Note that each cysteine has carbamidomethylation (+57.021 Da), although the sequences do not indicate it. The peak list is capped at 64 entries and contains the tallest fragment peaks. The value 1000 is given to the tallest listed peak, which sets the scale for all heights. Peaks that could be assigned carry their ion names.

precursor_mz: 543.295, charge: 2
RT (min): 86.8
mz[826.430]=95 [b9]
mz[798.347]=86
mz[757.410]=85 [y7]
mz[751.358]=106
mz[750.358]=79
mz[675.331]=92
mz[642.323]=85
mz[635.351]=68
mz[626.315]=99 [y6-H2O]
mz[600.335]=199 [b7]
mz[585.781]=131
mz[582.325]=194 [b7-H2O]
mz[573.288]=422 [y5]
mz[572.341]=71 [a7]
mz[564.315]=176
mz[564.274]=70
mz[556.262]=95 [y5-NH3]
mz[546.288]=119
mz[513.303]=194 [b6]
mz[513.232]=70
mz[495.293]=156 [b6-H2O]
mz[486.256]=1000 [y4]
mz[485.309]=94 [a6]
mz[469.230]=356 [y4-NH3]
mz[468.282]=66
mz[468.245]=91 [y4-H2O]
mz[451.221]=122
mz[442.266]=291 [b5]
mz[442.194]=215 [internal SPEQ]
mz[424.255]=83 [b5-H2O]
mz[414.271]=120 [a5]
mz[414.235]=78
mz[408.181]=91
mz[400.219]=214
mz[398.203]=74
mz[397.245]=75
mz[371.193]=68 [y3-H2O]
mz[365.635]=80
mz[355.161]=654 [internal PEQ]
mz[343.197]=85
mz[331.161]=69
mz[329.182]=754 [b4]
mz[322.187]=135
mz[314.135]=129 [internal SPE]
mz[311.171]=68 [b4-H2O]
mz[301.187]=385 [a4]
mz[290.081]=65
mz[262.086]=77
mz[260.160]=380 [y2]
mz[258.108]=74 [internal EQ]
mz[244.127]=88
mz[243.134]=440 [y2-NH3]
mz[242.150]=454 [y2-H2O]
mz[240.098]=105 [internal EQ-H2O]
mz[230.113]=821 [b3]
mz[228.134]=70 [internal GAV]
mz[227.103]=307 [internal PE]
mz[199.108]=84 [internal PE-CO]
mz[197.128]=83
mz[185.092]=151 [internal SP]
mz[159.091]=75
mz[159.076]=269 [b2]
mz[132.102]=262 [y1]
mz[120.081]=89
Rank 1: TGAVIASPEQL - 99%
PTMs: none; Calculated mass: 1084.5764 Da; Share of listed intensity explained: 78%; Bond coverage: 8 of 10; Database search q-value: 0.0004; Protein's organism: Homo sapiens; Measured neutral mass: 1084.575 Da; Residues the ladder does not order: T1-G2, P8-E9

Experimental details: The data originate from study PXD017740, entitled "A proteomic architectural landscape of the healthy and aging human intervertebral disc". The sample material stems from Homo sapiens. Experimental condition: material: intervertebral disc; extract: 4M guanidine hydrochloride extract, tryptic peptides; fraction: high pH reversed-phase fraction 2. The sample was digested using trypsin. Measured on Orbitrap Fusion Lumos (HCD).